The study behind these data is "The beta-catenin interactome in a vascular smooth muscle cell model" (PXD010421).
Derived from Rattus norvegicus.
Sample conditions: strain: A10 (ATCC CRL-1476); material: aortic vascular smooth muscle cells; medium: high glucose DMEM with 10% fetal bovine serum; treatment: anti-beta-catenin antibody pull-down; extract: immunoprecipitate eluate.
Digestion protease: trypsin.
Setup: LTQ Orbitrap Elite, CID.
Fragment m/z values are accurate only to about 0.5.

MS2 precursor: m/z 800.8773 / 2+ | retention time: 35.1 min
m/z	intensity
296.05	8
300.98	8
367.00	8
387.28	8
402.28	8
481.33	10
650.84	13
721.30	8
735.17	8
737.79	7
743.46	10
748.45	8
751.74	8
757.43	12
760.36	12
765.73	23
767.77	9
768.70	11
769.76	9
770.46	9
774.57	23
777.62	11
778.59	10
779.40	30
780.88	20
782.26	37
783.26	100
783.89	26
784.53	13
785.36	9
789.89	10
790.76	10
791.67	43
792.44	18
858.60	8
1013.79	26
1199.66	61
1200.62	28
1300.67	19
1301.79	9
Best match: [Carbamidomethyl]-DQTPDENEEVIVR (unlikely, 25%); alternatively D[Carbamidomethyl]QTPDENEEVIVR (unlikely, 10%)
What each peak is (top candidate): b2 (300.98), y3 (387.28), b3 (402.28), b4-H2O (481.33), y11²⁺ (650.84), b6 (743.46), parent-H2O²⁺ (791.67), y7 (858.60), y10 (1199.66), y10+i (1200.62), y11 (1300.67), y11+i (1301.79)